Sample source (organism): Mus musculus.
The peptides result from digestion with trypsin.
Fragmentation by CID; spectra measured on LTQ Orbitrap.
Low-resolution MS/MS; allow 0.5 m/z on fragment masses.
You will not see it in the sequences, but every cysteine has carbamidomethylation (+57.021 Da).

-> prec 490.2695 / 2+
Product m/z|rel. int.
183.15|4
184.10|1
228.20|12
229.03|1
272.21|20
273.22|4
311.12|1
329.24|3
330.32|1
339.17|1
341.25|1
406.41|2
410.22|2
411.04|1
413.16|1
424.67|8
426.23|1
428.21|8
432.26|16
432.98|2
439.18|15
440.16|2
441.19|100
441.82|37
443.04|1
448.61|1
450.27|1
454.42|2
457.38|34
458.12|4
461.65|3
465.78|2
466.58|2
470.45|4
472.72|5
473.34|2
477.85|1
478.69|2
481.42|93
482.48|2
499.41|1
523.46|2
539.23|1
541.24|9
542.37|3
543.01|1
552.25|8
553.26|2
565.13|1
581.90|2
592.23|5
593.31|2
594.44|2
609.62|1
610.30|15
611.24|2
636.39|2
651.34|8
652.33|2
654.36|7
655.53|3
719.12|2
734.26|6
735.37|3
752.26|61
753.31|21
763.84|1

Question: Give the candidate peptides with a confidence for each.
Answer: VKTVIS[Phospho]PR, 0.99

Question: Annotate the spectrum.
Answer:
- 228.20: b2
- 272.21: y2
- 329.24: b3
- 428.21: b4
- 439.18: y3
- 440.16: y3 isotope
- 441.19: precursor-H3PO4++
- 454.42: y4-H3PO4
- 481.42: precursor-H2O++
- 541.24: b5
- 542.37: b5 isotope
- 552.25: y4
- 610.30: b6-H3PO4
- 611.24: b6-H3PO4 isotope
- 651.34: y5
- 652.33: y5 isotope
- 654.36: y6-H3PO4
- 655.53: y6-H3PO4 isotope
- 752.26: y6
- 753.31: y6 isotope

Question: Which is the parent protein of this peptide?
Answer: Serine/arginine repetitive matrix protein 2 (Srrm2, Q8BTI8), residues 893 to 900.

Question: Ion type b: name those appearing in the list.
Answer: b2, b3, b4 and b5.

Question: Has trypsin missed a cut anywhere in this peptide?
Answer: It contains 1, located after K2.